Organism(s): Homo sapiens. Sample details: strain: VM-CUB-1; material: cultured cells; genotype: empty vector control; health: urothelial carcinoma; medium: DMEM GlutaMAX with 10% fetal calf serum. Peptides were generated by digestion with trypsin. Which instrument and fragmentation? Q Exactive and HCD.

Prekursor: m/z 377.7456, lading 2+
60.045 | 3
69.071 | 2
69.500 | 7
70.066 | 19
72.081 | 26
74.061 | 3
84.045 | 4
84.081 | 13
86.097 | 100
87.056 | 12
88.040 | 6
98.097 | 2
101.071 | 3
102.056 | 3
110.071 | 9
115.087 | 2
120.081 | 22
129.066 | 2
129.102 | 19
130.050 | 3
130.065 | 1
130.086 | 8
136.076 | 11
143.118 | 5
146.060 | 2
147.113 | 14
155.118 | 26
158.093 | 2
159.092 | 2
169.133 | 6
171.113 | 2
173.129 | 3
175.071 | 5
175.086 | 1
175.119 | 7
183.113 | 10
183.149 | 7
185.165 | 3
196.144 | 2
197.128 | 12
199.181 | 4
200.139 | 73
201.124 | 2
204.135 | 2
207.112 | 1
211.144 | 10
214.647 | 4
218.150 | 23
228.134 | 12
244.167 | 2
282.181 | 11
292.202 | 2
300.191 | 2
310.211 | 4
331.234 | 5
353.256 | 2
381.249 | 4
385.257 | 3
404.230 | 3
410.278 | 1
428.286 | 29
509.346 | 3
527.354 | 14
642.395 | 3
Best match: KPTAIPK (confidence 75%)
Peak assignments: 70.07 is imm(P) | 74.06 is imm(T) | 84.08 is imm(K-NH3) | 86.10 is imm(L/I) | 129.10 is y1-H2O | 130.09 is y1-NH3 | 147.11 is y1 | 214.65 is y4++ | 244.17 is y2 | 282.18 is int(AIP) | 410.28 is y4-H2O | 428.29 is y4